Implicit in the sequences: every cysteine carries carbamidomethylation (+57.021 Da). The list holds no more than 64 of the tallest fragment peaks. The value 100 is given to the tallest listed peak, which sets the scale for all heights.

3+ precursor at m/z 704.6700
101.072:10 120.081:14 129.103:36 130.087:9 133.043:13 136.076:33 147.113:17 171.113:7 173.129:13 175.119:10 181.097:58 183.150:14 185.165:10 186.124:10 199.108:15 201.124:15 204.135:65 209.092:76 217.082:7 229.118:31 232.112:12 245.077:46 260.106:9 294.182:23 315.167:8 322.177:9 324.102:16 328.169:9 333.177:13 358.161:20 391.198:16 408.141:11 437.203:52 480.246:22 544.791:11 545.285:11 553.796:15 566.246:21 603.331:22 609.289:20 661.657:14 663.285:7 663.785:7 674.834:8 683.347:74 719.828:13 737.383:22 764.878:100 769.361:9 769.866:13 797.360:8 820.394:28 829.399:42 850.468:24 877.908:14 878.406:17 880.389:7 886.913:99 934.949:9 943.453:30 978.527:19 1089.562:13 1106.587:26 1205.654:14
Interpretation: EPIDEYCVQQLKEFEGK
Certainty: 99%
Modified residues: only the fixed ones | Elemental formula: C93H142N22O32S | Theoretical neutral mass: 2110.9881 Da | Precursor neutral mass: 2110.988 Da | Order not shown by the fragments: none
Assigned peaks:
101.072 → imm Q
120.081 → imm F
129.103 → y1-H2O
130.087 → y1-NH3
133.043 → imm C(cam)
136.076 → imm Y
147.113 → y1
186.124 → y2-H2O
199.108 → a2
201.124 → internal-ID-CO
204.135 → y2
209.092 → b2-H2O
217.082 → internal-DE-CO
229.118 → internal-ID
232.112 → y4-NH3^2
245.077 → internal-DE
260.106 → internal-CV
315.167 → y3-H2O
322.177 → b3-H2O
324.102 → internal-YC
333.177 → y3
358.161 → internal-IDE
408.141 → internal-DEY
437.203 → b4-H2O
480.246 → y4
544.791 → y9-H2O^2
545.285 → y9-NH3^2
553.796 → y9^2
566.246 → b5-H2O
603.331 → y10^2
609.289 → y5
661.657 → y16^3
674.834 → y11-NH3^2
683.347 → y11^2
737.383 → y6
764.878 → y12^2
820.394 → y13-H2O^2
829.399 → y13^2
850.468 → y7
877.908 → y14-H2O^2
878.406 → y14-NH3^2
886.913 → y14^2
934.949 → y15-NH3^2
943.453 → y15^2
978.527 → y8
1089.562 → y9-NH3
1106.587 → y9
1205.654 → y10

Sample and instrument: Sample organism: Homo sapiens. Sample conditions: strain: K562; material: cytoplasmic fraction; extract: total protein; method: nanoLC-MS/MS Q Exactive Plus, data-dependent. The fragmentation method was HCD.